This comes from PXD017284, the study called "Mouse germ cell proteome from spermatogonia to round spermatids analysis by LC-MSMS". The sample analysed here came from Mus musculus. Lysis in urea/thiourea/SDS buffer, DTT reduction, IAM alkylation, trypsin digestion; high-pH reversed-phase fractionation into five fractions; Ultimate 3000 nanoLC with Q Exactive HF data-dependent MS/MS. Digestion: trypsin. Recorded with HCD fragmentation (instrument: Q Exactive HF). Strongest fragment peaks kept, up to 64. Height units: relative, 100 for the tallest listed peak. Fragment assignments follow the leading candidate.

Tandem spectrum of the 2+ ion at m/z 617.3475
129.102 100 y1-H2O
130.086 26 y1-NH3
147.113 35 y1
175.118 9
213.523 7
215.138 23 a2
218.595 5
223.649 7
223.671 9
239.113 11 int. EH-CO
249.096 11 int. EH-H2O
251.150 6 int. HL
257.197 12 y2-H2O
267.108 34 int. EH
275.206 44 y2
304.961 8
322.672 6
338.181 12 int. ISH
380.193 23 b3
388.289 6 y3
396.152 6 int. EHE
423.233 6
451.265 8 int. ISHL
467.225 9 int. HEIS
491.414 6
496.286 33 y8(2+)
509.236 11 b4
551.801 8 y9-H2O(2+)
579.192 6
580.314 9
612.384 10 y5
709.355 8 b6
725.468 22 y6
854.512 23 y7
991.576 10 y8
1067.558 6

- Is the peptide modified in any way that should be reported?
  None.

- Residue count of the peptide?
  It contains 10 residues.

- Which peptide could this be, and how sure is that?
  LEHEISHLKK, high, 99%

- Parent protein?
  Nucleoprotein TPR (Tpr, F6ZDS4), residues 918 to 927.

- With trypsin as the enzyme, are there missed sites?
  1, C-terminal to K9.

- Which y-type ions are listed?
  y1, y2, y3, y5, y6, y7 and y8.

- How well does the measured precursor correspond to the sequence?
  Calculation gives m/z 617.3511, hence an error of -5.9 ppm.